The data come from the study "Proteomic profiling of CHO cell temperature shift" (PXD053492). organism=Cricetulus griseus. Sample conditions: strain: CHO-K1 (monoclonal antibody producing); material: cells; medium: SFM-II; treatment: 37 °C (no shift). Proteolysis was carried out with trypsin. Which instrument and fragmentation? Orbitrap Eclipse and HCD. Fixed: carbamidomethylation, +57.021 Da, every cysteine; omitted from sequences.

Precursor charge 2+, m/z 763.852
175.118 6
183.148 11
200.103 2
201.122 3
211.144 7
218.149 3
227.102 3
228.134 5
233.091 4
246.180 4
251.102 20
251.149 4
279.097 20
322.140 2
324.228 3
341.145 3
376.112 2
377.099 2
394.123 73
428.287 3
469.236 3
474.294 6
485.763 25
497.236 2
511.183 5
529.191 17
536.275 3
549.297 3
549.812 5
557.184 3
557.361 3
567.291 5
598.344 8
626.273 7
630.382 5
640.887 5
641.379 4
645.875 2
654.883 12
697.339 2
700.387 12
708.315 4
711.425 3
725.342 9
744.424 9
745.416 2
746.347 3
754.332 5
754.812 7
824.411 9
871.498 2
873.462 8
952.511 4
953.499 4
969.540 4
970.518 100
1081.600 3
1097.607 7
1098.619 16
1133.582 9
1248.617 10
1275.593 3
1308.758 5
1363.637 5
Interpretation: YDDYPENGVEVVK
Posterior probability: 99%
PTMs: none; Calculated monoisotopic mass: 1525.6937 Da; Backbone bonds with an ion: 9 of 12; Neutral mass: 1525.689 Da
Fragment ions: 227.10 int PE, 246.18 y_2, 251.10 a_2, 279.10 b_2, 341.15 int PEN, 376.11 b_3-H2O, 394.12 b_3, 474.29 y_4, 485.76 y_9++, 497.24 int PENGV, 529.19 a_4, 557.18 b_4, 567.29 y_10++, 626.27 int PENGVE, 630.38 y_6, 744.42 y_7, 873.46 y_8, 952.51 y_9-H2O, 953.50 y_9-NH3, 970.52 y_9, 1133.58 y_10, 1248.62 y_11, 1363.64 y_12